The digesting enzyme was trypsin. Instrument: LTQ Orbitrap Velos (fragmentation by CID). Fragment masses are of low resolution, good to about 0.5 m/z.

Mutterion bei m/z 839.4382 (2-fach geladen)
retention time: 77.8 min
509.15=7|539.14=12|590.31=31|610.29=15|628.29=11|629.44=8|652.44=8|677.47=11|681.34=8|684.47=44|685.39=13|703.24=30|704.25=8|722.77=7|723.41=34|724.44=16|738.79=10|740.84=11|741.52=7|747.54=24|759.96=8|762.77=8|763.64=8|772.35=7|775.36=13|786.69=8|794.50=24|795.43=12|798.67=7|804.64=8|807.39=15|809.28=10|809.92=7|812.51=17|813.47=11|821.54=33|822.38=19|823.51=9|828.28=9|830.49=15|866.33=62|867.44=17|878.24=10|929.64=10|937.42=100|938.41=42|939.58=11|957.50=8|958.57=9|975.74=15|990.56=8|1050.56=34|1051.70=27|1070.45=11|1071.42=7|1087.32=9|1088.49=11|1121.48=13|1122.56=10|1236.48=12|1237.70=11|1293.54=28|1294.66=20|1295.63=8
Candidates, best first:
1. IATVGDAIAYIEENAK (prob. 99%)
Molecular formula: C74H120N18O26 | Monoisotopic mass: 1676.8621 Da | Matched intensity: 62% | Measured neutral mass: 1676.862 Da | Order taken from the database: I1-A2, T3-V4, E12-K16
Ion assignments: 539.14 [b(6)-H2O], 590.31 [y(5)], 610.29 [b(7)-H2O], 628.29 [b(7)], 703.24 [y(6)], 704.25 [y(6) M+1], 723.41 [b(8)-H2O], 724.44 [b(8)-H2O M+1], 741.52 [b(8)], 747.54 [y(14)(2+)], 794.50 [b(9)-H2O], 795.43 [b(9)-H2O M+1], 812.51 [b(9)], 813.47 [b(9) M+1], 830.49 [precursor-H2O(2+)], 866.33 [y(7)], 867.44 [y(7) M+1], 937.42 [y(8)], 938.41 [y(8) M+1], 957.50 [b(10)-H2O], 1050.56 [y(9)], 1051.70 [y(9) M+1], 1088.49 [b(11)], 1121.48 [y(10)], 1122.56 [y(10) M+1], 1236.48 [y(11)], 1293.54 [y(12)], 1294.66 [y(12) M+1]